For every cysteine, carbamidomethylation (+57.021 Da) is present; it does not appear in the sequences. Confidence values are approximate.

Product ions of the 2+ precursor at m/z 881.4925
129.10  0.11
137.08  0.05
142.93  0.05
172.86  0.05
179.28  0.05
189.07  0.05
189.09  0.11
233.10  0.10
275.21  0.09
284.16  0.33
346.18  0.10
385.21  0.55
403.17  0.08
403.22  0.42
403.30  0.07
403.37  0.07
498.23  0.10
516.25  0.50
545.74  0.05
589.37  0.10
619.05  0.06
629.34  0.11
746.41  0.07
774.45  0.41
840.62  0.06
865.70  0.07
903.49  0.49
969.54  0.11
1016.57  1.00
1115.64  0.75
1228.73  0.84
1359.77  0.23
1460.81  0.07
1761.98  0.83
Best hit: STLTMIVIEGQGEKKK
ID confidence: 99%
Elemental formula: C76H136N20O25S
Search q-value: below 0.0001
Precursor neutral mass: 1760.970 Da
Residues whose order the peaks leave open: S1-T2, G10-Q11, G12-E13
Matched peaks: 275.21 = y2 +KK; 403.30 = y3 +K; 589.37 = y5 +GE; 774.45 = y7 +GQ; 903.49 = y8 +E; 1016.57 = y9 +I; 1115.64 = y10 +V; 1228.73 = y11 +I; 1359.77 = y12 +M; 1460.81 = y13 +T; 189.09 = b2 +ST; 403.22 = b4 +LT; 746.41 = b7 +MIV; 129.10 = y1-H2O; 284.16 = b3-H2O; 385.21 = b4-H2O; 516.25 = b5-H2O; 629.34 = b6-H2O; 1761.98 = precursor; 233.10 = int. TM; 346.18 = int. LTM

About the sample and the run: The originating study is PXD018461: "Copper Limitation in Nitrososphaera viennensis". Derived from Nitrososphaera viennensis EN76. The sample: strain: EN76; material: cells; treatment: copper limitation (TETA chelator); time: 13 days; extract: TRIzol protein extract. Proteolytic enzyme: trypsin. Acquired on Q Exactive Plus. Peaks come from MaxQuant's processed lists, in which most multiply charged fragments are given as 1+.